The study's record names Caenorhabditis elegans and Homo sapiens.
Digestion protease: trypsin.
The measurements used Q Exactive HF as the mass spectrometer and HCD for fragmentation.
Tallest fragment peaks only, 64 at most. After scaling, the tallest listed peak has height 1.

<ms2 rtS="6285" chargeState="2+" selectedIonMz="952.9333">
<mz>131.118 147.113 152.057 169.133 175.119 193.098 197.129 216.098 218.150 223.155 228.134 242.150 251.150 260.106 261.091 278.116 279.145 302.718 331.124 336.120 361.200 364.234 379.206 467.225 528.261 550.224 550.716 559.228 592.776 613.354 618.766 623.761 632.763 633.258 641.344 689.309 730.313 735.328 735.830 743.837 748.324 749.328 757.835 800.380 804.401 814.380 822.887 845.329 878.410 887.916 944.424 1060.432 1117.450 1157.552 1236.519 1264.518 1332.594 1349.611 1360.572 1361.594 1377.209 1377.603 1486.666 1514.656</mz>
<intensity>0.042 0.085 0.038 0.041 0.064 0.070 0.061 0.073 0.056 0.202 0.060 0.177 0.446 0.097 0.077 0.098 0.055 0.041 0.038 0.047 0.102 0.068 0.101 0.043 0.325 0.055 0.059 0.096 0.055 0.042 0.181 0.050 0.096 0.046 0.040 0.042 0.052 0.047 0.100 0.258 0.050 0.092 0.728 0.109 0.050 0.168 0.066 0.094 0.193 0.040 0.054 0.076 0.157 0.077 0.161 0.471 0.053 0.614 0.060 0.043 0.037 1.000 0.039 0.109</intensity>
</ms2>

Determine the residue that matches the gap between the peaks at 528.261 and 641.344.
The step is 113.083; leucine or isoleucine (L/I) has residue mass 113.084 and matches it.

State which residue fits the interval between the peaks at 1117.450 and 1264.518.
Peak-to-peak difference 147.068; matches phenylalanine (F), residue mass 147.068.

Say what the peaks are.
mz,ion
278.12,y2 +QM
528.26,y4 +HL
641.34,y5 +I
216.10,b2 +TN
331.12,b3 +D
730.31,b6 +QDR
845.33,b7 +D
1060.43,b9 +SQ
1117.45,b10 +G
559.23,b10 2+
1264.52,b11 +F
632.76,b11 2+
1377.60,b12 +I
689.31,b12 2+
1514.66,b13 +H
757.84,b13 2+
814.38,b14 2+ +L
878.41,b15 2+ +Q
260.11,y2-H2O
261.09,y2-NH3
1157.55,y10-H2O
550.22,b10-H2O 2+
550.72,b10-NH3 2+
623.76,b11-H2O 2+
1360.57,b12-NH3
749.33,b13-NH3 2+
1236.52,a11
1349.61,a12
1486.67,a13
944.42,p-NH3 2+
223.16,internal IH-CO
242.15,internal LQ
251.15,internal IH
364.23,internal IHL
379.21,internal HLQ

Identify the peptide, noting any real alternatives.
#1 TNDQDRDSQGFIHLQM | 99%

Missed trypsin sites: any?
Number missed: 1, directly after R6.